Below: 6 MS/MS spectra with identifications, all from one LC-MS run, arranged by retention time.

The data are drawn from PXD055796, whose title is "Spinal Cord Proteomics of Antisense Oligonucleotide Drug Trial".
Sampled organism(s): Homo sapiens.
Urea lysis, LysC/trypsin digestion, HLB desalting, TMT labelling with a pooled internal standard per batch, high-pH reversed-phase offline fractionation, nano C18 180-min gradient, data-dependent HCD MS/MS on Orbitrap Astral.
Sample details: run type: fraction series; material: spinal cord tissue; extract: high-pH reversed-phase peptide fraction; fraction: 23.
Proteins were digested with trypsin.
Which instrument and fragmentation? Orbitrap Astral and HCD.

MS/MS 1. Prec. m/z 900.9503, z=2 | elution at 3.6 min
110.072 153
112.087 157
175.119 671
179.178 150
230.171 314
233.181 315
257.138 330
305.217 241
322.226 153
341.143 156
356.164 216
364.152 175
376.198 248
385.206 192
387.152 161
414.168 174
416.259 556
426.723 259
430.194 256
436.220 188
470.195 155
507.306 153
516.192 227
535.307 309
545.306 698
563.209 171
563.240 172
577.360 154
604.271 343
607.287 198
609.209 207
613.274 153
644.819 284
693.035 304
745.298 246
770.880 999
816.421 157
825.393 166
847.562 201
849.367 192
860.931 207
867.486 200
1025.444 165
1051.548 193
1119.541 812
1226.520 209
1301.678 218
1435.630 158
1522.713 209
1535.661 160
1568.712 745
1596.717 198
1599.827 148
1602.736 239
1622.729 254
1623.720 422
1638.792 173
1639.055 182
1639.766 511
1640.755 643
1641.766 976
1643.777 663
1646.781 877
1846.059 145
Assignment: [TMTpro]-TEFSTQEEEQLR
Estimated probability: 90%
PTMs: a TMTpro tag on the N-terminus; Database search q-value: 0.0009; Measured neutral mass: 1799.886 Da; Residues the ladder does not order: T1-E2, S4-E8, Q10-L11
Fragment assignments:
* 112.087 = R-NH3 immonium
* 175.119 = y(1)
* 305.217 = tag ion
* 416.259 = y(3)
* 507.306 = a(2)
* 535.307 = b(2)
* 545.306 = y(4)
* 1119.541 = y(9)

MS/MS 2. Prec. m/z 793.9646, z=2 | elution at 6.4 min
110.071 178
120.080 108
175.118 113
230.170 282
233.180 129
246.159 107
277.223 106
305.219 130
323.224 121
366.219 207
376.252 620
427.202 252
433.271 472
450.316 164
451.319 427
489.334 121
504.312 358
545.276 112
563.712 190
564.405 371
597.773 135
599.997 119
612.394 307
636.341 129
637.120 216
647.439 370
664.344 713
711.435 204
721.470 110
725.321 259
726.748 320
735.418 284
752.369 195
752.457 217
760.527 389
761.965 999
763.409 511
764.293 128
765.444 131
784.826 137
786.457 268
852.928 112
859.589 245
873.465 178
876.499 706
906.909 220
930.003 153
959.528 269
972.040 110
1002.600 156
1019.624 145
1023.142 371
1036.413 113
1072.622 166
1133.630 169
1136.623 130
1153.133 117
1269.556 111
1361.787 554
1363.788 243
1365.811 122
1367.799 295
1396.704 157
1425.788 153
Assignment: [TMTpro]-QAC[Carbamidomethyl]VLM[Oxidation]IK[TMTpro]
Estimated probability: 99%
PTMs: a TMTpro tag on the N-terminus, carbamidomethylation on C3, oxidation on M6 and a TMTpro tag on K8; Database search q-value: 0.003; Measured neutral mass: 1585.915 Da; Residues the ladder does not order: none
Fragment assignments:
* 433.271 = b(1)
* 451.319 = y(1)
* 504.312 = b(2)
* 564.405 = y(2)
* 636.341 = a(3)
* 647.439 = y(3)-CH4SO
* 664.344 = b(3)
* 711.435 = y(3)
* 735.418 = a(4)
* 760.527 = y(4)-CH4SO
* 761.965 = parent-CH4SO++
* 763.409 = b(4)
* 859.589 = y(5)-CH4SO
* 876.499 = b(5)
* 959.528 = b(6)-CH4SO
* 1019.624 = y(6)-CH4SO
* 1072.622 = b(7)-CH4SO
* 1136.623 = b(7)

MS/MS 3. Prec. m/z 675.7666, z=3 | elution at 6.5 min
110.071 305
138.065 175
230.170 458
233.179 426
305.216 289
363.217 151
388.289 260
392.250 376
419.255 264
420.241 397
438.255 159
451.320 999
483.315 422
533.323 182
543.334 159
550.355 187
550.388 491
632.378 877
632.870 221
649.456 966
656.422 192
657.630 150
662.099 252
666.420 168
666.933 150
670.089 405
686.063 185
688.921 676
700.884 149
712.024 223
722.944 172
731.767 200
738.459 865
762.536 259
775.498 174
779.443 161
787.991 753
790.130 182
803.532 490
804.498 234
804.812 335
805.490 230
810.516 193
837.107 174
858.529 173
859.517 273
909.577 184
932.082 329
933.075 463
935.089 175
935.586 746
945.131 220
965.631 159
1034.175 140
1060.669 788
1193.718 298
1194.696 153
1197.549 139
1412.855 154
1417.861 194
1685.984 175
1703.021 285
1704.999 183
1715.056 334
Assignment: [TMTpro]-DLK[TMTpro]PSNIVVK[TMTpro]
Estimated probability: 99%
PTMs: a TMTpro tag on the N-terminus, a TMTpro tag on K3 and a TMTpro tag on K10; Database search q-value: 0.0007; Measured neutral mass: 2024.278 Da; Residues the ladder does not order: P4-N6
Fragment assignments:
* 305.216 = tag ion
* 392.250 = a(1)
* 420.241 = b(1)
* 451.320 = y(1)
* 483.315 = b(3)++
* 533.323 = b(2)
* 550.388 = y(2)
* 632.378 = b(6)++
* 649.456 = y(3)
* 670.089 = parent-NH3+++
* 688.921 = b(7)++
* 738.459 = b(8)++
* 762.536 = y(4)
* 787.991 = b(9)++
* 803.532 = y(9)++
* 965.631 = b(3)
* 1060.669 = y(7)

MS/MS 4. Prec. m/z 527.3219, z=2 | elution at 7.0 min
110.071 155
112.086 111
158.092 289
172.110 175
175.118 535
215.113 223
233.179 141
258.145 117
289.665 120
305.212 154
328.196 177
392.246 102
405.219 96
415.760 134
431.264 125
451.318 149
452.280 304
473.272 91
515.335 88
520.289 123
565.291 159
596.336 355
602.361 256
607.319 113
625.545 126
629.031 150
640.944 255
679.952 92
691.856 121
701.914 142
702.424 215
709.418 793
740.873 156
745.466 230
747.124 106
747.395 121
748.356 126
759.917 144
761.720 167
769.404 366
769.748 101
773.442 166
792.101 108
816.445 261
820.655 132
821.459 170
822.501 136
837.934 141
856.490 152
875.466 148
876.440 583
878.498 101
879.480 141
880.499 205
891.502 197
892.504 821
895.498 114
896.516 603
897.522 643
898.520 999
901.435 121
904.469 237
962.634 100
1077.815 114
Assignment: [TMTpro]-FSGLLGR
Estimated probability: 98%
PTMs: a TMTpro tag on the N-terminus; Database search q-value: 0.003; Measured neutral mass: 1052.629 Da; Residues the ladder does not order: S2-G3
Fragment assignments:
* 112.086 = R-NH3 immonium
* 158.092 = y(1)-NH3
* 175.118 = y(1)
* 215.113 = y(2)-NH3
* 258.145 = SGL internal
* 305.212 = tag ion
* 328.196 = y(3)-NH3
* 452.280 = b(1)
* 596.336 = b(3)
* 602.361 = y(6)
* 709.418 = b(4)
* 822.501 = b(5)

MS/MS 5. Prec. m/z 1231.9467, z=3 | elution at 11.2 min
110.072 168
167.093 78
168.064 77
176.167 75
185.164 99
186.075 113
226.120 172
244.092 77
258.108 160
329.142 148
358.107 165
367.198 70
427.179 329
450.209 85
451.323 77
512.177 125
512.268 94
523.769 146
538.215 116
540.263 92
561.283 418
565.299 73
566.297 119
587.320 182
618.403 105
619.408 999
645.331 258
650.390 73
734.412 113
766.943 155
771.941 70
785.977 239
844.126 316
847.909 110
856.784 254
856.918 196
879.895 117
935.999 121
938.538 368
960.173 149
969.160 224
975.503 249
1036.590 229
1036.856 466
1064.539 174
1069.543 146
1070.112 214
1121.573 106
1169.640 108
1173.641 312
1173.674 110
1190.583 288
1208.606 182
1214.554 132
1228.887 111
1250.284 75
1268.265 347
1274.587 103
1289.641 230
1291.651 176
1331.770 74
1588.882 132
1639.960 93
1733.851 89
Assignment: [TMTpro]-TEVEETAGSVPAEELVEMDAEPQEAEPAK[TMTpro]
Estimated probability: 90%
PTMs: a TMTpro tag on the N-terminus and a TMTpro tag on K29; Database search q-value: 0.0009; Measured neutral mass: 3692.818 Da; Residues the ladder does not order: T1-A7, V10-E14, L15-E21, P22-E26, P27-A28
Fragment assignments:
* 451.323 = y(1)
* 540.263 = PAEEL internal
* 587.320 = y(8)++
* 619.408 = y(3)
* 975.503 = b(6)-H2O
* 1064.539 = b(7)
* 1121.573 = b(8)
* 1173.641 = y(8)
* 1190.583 = b(9)-H2O
* 1208.606 = b(9)
* 1289.641 = b(10)-H2O
* 1733.851 = b(14)

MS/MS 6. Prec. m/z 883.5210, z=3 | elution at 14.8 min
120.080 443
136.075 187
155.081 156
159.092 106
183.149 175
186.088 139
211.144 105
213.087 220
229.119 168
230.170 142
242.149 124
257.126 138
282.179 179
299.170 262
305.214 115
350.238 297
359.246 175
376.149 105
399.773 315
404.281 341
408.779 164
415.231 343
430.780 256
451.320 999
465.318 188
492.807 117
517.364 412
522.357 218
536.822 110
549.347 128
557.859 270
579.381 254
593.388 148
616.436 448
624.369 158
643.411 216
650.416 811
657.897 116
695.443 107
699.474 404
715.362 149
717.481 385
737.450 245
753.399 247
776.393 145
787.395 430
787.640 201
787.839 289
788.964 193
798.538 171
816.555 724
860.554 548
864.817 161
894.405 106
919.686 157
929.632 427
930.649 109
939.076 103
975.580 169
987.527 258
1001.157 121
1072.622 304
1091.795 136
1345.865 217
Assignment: [TMTpro]-VLVTVIQGAVEYPDPIAQK[TMTpro]
Estimated probability: 99%
PTMs: a TMTpro tag on the N-terminus and a TMTpro tag on K19; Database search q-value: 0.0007; Measured neutral mass: 2647.541 Da; Residues the ladder does not order: Q7-Y12, P15-I16
Fragment assignments:
* 136.075 = Y immonium
* 183.149 = PI-CO internal
* 186.088 = QG internal
* 211.144 = PI internal
* 213.087 = PD internal
* 229.119 = VE internal
* 242.149 = IQ internal
* 257.126 = QGA internal
* 282.179 = PIA internal
* 299.170 = IQG internal
* 305.214 = tag ion
* 376.149 = YPD internal
* 404.281 = b(1)
* 430.780 = y(5)++
* 451.320 = y(1)
* 517.364 = b(2)
* 536.822 = y(7)++
* 579.381 = y(2)
* 616.436 = b(3)
* 650.416 = y(3)
* 699.474 = b(4)-H2O
* 717.481 = b(4)
* 798.538 = b(5)-H2O
* 816.555 = b(5)
* 860.554 = y(5)
* 929.632 = b(6)
* 975.580 = y(6)
* 1072.622 = y(7)